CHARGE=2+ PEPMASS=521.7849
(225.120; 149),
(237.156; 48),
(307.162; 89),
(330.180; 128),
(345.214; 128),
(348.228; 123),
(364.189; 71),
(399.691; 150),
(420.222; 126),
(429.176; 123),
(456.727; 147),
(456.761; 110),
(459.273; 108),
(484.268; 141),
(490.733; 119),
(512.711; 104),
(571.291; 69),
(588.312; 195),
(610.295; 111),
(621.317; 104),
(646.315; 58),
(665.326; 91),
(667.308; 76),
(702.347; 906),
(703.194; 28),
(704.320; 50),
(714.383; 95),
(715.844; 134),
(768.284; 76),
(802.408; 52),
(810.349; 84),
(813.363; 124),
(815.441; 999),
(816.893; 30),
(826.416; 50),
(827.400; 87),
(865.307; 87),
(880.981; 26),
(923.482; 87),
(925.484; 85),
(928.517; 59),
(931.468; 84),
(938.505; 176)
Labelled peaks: {"429.18": "int NENA", "459.27": "y4", "571.29": "y5-NH3", "588.31": "y5", "702.35": "y6", "815.44": "y7", "928.52": "y8"}
Possible identities:
1. NILNENAVR, 99%
Cleavages seen: 5 of 8
Stretches of unproven order: N6-R9

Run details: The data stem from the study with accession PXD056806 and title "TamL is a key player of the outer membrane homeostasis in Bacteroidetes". The specimen is from Flavobacterium johnsoniae. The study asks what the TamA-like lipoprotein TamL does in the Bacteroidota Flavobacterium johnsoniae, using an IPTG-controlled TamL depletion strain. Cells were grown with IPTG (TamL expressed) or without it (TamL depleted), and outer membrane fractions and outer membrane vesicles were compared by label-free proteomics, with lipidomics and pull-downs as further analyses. Recorded for this sample: medium: CYE medium. Digested with trypsin. Measurements were performed with timsTOF Pro as the instrument.